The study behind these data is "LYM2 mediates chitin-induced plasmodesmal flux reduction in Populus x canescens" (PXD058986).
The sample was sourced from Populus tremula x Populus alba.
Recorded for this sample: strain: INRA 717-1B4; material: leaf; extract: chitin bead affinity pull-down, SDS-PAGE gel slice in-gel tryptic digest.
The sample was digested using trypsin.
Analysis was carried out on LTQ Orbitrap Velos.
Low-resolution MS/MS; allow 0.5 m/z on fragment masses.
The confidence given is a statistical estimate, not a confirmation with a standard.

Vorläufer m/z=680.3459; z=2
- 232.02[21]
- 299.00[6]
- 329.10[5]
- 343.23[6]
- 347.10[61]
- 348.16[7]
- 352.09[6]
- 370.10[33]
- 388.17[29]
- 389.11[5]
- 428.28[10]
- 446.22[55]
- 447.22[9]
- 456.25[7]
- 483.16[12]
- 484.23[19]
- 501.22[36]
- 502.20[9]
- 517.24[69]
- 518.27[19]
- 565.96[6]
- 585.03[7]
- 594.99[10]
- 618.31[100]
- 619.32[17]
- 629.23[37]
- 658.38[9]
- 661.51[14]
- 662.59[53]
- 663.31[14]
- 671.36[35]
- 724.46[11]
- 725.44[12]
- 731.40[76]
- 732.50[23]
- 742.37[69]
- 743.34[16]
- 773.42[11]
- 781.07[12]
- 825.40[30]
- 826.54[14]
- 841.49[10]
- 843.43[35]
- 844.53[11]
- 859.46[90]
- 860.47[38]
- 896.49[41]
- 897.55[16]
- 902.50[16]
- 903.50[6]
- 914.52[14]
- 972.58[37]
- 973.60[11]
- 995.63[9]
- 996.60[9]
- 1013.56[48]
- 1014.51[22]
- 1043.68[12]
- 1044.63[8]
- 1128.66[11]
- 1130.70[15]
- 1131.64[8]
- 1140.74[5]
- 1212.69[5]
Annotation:
232.02  y(2) +GR
347.10  y(3) +D
446.22  y(4) +V
517.24  y(5) +A
618.31  y(6) +T
731.40  y(7) +L
859.46  y(8) +Q
972.58  y(9) +L
1043.68  y(10) +A
1130.70  y(11) +S
565.96  y(11)(2+)
388.17  b(4)
501.22  b(5) +L
629.23  b(6) +Q
742.37  b(7) +L
843.43  b(8) +T
914.52  b(9) +A
1013.56  b(10) +V
1128.66  b(11) +D
329.10  y(3)-H2O
428.28  y(4)-H2O
841.49  y(8)-H2O
299.00  b(3)-H2O
370.10  b(4)-H2O
483.16  b(5)-H2O
484.23  b(5)-NH3
825.40  b(8)-H2O
671.36  precursor-H2O(2+)
389.11  b(4) 13C
447.22  y(4) 13C
502.20  b(5) 13C
518.27  y(5) 13C
619.32  y(6) 13C
732.50  y(7) 13C
743.34  b(7) 13C
826.54  b(8)-H2O 13C
844.53  b(8) 13C
860.47  y(8) 13C
973.60  y(9) 13C
1014.51  b(10) 13C
1044.63  y(10) 13C
1131.64  y(11) 13C
Candidates, best first:
* D(+57.02)GSALQLTAVDGR [very weak, 35%]
* (+57.02)-DGSALQLTAVDGR [very weak, 35%]
The peaks do not settle the modification site.
Precursor neutral mass: 1358.677 Da